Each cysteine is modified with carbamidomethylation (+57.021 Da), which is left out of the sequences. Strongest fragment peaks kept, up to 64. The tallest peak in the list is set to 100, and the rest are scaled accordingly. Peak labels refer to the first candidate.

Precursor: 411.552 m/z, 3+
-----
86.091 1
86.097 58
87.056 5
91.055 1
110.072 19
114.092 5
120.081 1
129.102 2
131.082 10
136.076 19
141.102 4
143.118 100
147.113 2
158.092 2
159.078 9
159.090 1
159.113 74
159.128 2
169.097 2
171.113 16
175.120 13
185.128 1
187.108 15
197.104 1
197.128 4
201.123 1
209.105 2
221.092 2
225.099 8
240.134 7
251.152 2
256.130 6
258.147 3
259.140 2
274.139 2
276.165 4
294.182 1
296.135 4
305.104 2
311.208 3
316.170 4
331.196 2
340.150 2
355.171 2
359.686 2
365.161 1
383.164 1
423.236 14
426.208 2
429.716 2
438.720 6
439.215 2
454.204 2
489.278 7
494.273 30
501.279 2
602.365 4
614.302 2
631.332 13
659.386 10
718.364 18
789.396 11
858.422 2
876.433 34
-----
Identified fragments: y1 +R (175.12); y2 +T (276.17); y3 +F (423.24); y4 +A (494.27); y5 +H (631.33); y5(2+) (316.17); y6 +S (718.36); y6(2+) (359.69); y7 +A (789.40); y8 +S (876.43); y8(2+) (438.72); b2 +GL (171.11); b3 +S (258.15); y1-NH3 (158.09); y2-NH3 (259.14); y5-NH3 (614.30); y8-H2O (858.42); y8-H2O(2+) (429.72); b3-H2O (240.13); a2 (143.12); SA-CO internal (131.08); SA internal (159.08); SV-CO internal (159.11); SV-H2O internal (169.10); SV internal (187.11); SH-CO internal (197.10); LS internal (201.12); HA internal (209.11); SH internal (225.10); SVS-H2O internal (256.13); SVS internal (274.14); ASH internal (296.14); imm L/I (86.10); imm H (110.07); imm F (120.08)
Leading candidate: GLSVSASHAFTR
ID confidence: 99%
Modified residues: none; Calculated monoisotopic mass: 1231.6309 Da; Intensity explained: 84%; Backbone bonds with an ion: 10 of 11; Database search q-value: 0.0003; From protein: Aminomethyltransferase (SMACR_04291, A0A8S9A1M3); Location: 104-115; Species: Sordaria macrospora

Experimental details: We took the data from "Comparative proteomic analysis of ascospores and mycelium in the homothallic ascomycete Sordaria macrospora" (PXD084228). This one is from Sordaria macrospora. Sample conditions: genotype: wild type; medium: SWG medium. The peptides result from digestion with trypsin. Spectra were acquired by HCD fragmentation; the instrument was Q Exactive HF.